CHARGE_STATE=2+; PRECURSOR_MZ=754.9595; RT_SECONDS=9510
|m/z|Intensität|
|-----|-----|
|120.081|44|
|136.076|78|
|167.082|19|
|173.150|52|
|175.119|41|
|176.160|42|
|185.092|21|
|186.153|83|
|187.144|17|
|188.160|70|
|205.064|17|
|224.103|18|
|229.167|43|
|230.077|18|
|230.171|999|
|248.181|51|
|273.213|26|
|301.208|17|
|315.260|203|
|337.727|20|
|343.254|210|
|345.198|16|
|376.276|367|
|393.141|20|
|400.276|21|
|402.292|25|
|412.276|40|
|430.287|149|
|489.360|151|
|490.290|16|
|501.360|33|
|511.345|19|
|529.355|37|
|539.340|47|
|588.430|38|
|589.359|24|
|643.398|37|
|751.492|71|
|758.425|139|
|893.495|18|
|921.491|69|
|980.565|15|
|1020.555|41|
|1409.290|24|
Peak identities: 230.171 -> whole tag | 376.276 -> y(1) | 343.254 -> b(1) | 315.260 -> a(1) | 489.360 -> y(2) | 430.287 -> b(2) | 758.425 -> b(5) | 136.076 -> imm(Y) | 751.492 -> y(4) | 921.491 -> b(6) | 1020.555 -> b(7) | 412.276 -> b(2)-H2O | 588.430 -> y(3) | 643.398 -> b(4) | 529.355 -> b(3) | 501.360 -> a(3) | 402.292 -> a(2) | 393.141 -> internal NDY | 511.345 -> b(3)-H2O | 893.495 -> a(6) | 230.077 -> internal ND | 980.565 -> y(6)
Peptide candidates: {"[TMT6plex]-ISVNDYVIK[TMT6plex]": "99%"}
PTMs: a TMT 6/10/11-plex tag on the N-terminus and a TMT 6/10/11-plex tag on K9 | Formula: C64[13C]8H119N13[15N]2O19 | Calculated mass: 1507.9016 Da | Intensity explained: 79% | Bond coverage: 8 of 8 | Order taken from the database: none

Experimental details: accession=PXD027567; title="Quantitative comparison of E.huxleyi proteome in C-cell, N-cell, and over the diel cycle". The sample material stems from Emiliania huxleyi. Proteolysis: trypsin. Measured on Q Exactive HF (HCD).